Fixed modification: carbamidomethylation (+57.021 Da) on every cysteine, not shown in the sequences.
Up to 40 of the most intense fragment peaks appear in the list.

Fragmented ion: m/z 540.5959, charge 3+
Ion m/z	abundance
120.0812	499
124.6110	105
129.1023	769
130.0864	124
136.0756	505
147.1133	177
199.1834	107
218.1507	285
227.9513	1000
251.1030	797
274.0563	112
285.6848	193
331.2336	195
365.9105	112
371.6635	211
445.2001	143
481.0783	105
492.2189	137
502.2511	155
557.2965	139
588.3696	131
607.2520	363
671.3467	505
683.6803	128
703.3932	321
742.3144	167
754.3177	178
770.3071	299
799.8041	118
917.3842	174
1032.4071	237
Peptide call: DYGRDYFDEKIAK (almost certain, 99%)
Modifications: none
Formula: C73H106N18O24
Species: Heterocephalus glaber
Order not fixed by the main ion series: G3-R4, E9-K10
Peak identities: 251.1030 a2; 129.1023 y1-H2O; 136.0756 immonium Y; 671.3467 y11^2; 120.0812 immonium F; 607.2520 b5; 703.3932 y6; 770.3071 b6; 218.1507 y2; 1032.4071 b8; 331.2336 y3; 285.6848 y5-H2O^2; 147.1133 y1; 917.3842 b7; 742.3144 a6; 502.2511 y12^3; 492.2189 b4; 588.3696 y5; 130.0864 y1-NH3

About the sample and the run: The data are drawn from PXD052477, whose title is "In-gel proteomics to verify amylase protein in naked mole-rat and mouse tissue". The study covers Mus musculus and Heterocephalus glaber. The sample: extract: in-gel tryptic digest. Protease: trypsin. Data were collected with HCD fragmentation on Orbitrap Exploris 480.